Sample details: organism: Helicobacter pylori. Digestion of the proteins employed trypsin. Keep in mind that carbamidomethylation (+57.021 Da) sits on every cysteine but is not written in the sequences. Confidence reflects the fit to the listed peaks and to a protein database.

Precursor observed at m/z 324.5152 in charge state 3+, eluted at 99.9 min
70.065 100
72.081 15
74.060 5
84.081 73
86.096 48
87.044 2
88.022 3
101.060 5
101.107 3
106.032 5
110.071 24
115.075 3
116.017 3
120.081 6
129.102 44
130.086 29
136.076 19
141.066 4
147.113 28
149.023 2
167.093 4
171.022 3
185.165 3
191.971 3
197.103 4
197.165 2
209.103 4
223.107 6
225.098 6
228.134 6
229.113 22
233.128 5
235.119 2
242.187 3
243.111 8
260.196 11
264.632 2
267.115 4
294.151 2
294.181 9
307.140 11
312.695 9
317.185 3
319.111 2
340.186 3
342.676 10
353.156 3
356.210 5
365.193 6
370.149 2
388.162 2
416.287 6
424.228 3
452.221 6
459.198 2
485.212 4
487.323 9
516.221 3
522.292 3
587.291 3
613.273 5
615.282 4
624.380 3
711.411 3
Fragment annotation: y1 +K = 147.113, y1(2+) = 74.060, y2 +L = 260.196, y4 +GV = 416.287, y5 +A = 487.323, y6 +H = 624.380, y6(2+) = 312.695, y7 +S = 711.411, y7(2+) = 356.210, b4 = 485.212, b4(2+) = 243.111, b6 +AG = 613.273, b6(2+) = 307.140, y1-H2O = 129.102, y1-NH3 = 130.086, y2-H2O = 242.187, a2 = 233.128, internal SH-CO = 197.103, internal HA = 209.103, internal SH = 225.098, internal AGV = 228.134, internal SHAG = 353.156, internal HAGV = 365.193, internal YSH-H2O = 370.149, internal YSH = 388.162, internal YSHA = 459.198, P immonium = 70.065, V immonium = 72.081, K-NH3 immonium = 84.081, L/I immonium = 86.096, K immonium = 101.107, H immonium = 110.071, Y immonium = 136.076
First choice: PYSHAGVLK - 99%
Molecular formula: C45H70N12O12
Calculated mass: 970.5236 Da
Precursor error: +0.2 ppm
Cleavages seen: 7 of 8
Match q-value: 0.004
Observed mass: 970.524 Da